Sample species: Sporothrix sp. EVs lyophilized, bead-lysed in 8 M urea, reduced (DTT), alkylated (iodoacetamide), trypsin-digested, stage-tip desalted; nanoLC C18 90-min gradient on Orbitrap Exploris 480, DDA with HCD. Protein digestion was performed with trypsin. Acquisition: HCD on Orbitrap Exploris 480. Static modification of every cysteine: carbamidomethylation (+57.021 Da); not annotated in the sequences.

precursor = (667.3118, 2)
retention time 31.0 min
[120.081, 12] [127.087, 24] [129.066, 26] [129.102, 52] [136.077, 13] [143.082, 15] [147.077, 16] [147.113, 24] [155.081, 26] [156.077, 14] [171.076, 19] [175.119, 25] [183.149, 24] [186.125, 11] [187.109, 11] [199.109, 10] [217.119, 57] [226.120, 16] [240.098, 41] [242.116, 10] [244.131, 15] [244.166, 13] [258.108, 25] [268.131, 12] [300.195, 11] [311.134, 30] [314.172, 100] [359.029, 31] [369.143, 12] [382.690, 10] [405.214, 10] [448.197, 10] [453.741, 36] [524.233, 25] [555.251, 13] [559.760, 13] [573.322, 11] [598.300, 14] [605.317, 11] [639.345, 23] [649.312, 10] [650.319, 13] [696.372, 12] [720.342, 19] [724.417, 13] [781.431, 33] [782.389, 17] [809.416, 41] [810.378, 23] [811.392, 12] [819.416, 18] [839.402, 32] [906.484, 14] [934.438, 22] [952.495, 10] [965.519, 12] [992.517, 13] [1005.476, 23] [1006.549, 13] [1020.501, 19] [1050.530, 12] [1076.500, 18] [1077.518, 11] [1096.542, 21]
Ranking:
1. EQAADVDEDTLK (99%)
Chemical formula: C54H88N14O25; Error: +3.4 ppm; Share of listed intensity explained: 22%; Bonds covered: 7 of 11; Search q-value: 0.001
Assigned peaks:
129.10: y1-H2O
147.11: y1
240.10: b2-H2O
258.11: b2
311.13: b3-H2O
605.32: y5
720.34: y6
819.42: y7
934.44: y8
1005.48: y9
1076.50: y10